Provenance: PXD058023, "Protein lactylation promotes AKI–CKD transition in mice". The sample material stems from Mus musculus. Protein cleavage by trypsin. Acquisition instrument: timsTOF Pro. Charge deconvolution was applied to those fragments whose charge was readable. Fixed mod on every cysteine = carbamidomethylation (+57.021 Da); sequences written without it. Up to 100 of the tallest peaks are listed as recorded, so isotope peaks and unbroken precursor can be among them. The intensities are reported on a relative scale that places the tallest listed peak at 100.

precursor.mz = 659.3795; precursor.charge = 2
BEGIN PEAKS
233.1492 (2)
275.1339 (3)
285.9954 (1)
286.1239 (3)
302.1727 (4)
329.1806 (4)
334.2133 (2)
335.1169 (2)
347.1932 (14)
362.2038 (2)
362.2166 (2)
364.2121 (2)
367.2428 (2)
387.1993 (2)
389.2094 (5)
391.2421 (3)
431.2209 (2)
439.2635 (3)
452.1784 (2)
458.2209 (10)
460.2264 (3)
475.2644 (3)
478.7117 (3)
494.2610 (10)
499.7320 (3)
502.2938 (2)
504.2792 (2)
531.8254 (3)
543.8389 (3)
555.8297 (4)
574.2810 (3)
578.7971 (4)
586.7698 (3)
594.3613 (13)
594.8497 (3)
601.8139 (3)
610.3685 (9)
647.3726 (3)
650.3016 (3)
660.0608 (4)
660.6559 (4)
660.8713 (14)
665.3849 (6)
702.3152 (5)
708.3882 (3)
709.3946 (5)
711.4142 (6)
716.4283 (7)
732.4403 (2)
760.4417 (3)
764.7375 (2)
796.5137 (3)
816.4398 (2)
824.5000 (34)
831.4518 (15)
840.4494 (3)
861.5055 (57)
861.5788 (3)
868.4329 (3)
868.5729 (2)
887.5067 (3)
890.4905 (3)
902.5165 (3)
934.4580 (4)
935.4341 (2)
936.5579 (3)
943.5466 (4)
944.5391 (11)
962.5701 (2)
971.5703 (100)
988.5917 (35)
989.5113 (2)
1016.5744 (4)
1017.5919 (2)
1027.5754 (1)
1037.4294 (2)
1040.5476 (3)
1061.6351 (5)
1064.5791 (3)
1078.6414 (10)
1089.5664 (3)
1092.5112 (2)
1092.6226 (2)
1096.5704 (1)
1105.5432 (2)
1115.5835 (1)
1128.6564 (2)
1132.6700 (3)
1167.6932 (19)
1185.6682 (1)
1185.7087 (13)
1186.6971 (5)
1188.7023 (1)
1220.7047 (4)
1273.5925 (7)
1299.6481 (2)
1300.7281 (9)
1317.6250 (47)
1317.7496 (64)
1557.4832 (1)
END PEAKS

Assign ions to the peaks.
347.1932 is y2+ | 494.2610 is y3+ | 708.3882 is y5+ | 367.2428 is b3+ | 610.3685 is b6+ | 711.4142 is b7+ | 824.5000 is b8+ | 971.5703 is b9+ | 1185.7087 is b10+ | 329.1806 is y2-H2O+ | 1167.6932 is b10-H2O+ | 1317.7496 is precursor+

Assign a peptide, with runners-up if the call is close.
RPLTAATLFK[hydroxyisobutyryl]N
Certainty: 90%

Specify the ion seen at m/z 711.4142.
m/z 711.4142 is b7+: the first 7 residues (RPLTAAT), charge 1+.

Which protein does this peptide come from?
Unconventional myosin-Id (Myo1d, Q5SYD0), residues 560 to 570.